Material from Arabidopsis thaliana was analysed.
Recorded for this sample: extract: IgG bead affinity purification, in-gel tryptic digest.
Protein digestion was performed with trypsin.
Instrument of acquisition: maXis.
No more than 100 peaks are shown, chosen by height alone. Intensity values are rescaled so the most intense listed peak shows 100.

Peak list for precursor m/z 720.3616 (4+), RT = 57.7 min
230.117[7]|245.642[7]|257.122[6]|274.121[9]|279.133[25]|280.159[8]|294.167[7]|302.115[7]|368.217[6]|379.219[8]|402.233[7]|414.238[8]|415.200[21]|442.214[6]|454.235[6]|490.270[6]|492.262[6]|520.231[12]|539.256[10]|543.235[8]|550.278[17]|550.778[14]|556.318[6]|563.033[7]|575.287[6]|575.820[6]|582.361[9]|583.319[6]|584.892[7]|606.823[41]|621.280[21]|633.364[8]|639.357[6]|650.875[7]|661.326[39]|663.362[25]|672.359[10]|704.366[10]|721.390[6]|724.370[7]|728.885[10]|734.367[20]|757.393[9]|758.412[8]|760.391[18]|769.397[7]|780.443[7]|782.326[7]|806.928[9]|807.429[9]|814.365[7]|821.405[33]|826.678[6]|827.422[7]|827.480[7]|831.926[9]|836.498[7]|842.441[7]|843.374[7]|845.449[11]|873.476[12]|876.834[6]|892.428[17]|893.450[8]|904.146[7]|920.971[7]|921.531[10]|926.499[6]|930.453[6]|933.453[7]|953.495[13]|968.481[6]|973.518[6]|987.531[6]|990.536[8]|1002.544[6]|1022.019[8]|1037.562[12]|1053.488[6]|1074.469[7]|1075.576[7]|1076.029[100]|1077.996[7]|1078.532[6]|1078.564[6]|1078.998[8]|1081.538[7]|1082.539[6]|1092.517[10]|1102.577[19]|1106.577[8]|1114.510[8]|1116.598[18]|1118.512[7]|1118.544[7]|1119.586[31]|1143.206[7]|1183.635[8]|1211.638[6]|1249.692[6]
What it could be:
1) HPTHLVTPSEILMGVSSAEASITTEDR 90%
Modified residues: none
Formula: C122H200N34O44S
Monoisotopic mass: 2877.4178 Da
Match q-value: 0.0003
Annotated peaks:
520.231 → y4
621.280 → y5
734.367 → y6
821.405 → y7
892.428 → y8
1092.517 → y10
550.278 → b10^2
606.823 → b11^2
663.362 → b12^2
728.885 → b13^2
757.393 → b14^2
806.928 → b15^2
1081.538 → b10-H2O
550.778 → b10^2 13C
807.429 → b15^2 13C
1082.539 → b10-H2O 13C